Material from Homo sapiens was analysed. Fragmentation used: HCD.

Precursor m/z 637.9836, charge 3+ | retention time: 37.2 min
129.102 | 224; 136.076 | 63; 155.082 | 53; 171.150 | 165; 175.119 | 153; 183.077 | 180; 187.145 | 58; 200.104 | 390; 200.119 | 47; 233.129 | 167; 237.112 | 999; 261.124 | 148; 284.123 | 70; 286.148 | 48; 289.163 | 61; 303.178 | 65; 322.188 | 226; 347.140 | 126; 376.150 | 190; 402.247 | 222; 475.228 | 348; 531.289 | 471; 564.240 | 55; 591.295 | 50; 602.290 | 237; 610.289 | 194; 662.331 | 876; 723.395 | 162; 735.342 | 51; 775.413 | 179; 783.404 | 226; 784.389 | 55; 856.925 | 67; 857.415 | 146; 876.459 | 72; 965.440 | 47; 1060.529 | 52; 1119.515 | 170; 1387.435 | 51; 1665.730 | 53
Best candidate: KAQM(+15.99)PYTEATIMEVQR
Chance of being right: 99%
Monoisotopic mass: 1910.9230 Da
Explained intensity: 40%
From protein: Cytochrome P450 2U1 (CYP2U1, Q7Z449)
Residues whose order the peaks leave open: K1-M4, P5-Y6, T7-E8
Peaks accounted for:
immonium Y 136.08
y1 175.12
y2-NH3 286.15
y2 303.18
AQM(+15.99) internal 347.14
y3 402.25
b4 475.23
y4 531.29
y5 662.33
b6 735.34
y6 775.41
y7 876.46
b8 965.44
b10-H2O 1119.52